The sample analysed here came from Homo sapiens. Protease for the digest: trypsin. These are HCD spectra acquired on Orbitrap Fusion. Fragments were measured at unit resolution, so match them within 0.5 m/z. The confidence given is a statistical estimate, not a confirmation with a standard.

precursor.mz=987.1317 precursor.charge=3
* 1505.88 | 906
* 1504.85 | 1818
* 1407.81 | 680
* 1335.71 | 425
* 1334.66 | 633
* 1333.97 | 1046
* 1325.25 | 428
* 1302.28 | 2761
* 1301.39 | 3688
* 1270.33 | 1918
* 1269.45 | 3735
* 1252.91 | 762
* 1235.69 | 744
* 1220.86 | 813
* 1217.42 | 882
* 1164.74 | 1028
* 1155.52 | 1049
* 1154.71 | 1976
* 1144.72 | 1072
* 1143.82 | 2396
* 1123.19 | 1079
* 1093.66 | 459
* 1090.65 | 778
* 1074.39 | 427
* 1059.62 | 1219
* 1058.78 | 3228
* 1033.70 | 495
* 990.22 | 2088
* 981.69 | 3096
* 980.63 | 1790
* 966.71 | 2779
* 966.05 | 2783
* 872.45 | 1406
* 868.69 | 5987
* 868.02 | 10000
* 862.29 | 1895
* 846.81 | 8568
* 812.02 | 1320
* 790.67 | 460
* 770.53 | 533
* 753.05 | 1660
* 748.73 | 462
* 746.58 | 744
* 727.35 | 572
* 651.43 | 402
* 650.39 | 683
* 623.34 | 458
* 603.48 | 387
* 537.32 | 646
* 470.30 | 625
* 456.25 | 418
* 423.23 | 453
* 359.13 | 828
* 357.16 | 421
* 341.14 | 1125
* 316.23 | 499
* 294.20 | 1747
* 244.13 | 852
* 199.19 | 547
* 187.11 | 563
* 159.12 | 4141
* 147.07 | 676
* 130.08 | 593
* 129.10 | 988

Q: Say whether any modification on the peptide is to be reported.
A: Yes; oxidation on M6.

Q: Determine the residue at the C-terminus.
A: Lysine, i.e. K.

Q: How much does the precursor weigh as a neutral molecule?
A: Using (m/z − 1.00728) × 3, the mass is 2958.373 Da.

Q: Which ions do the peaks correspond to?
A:
y1 +K 147.07
y2 +F 294.20
y3 +E 423.23
y4 +N 537.32
y5 +L 650.39
y16 2+ 990.22
y17 2+ +H 1058.78
y19 2+ +GI 1143.82
y20 2+ +M(ox) 1217.42
y20 3+ 812.02
y21 2+ +A 1252.91
y22 2+ +P 1301.39
y22 3+ 868.02
b3 +DGW 359.13
b4 +P 456.25
b14 2+ 748.73
b22 2+ 1269.45
b22 3+ 846.81
b23 2+ +E 1333.97
y1-H2O 129.10
b3-H2O 341.14
b16-H2O 2+ 868.69
imm(W) 159.12

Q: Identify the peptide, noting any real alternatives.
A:
* DGWPAM(ox)GIHGDKSQQERDWVLNEFK (prob. 99%)

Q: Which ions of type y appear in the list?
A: y1, y2, y3, y4, y5, y16, y17, y19, y20, y21 and y22.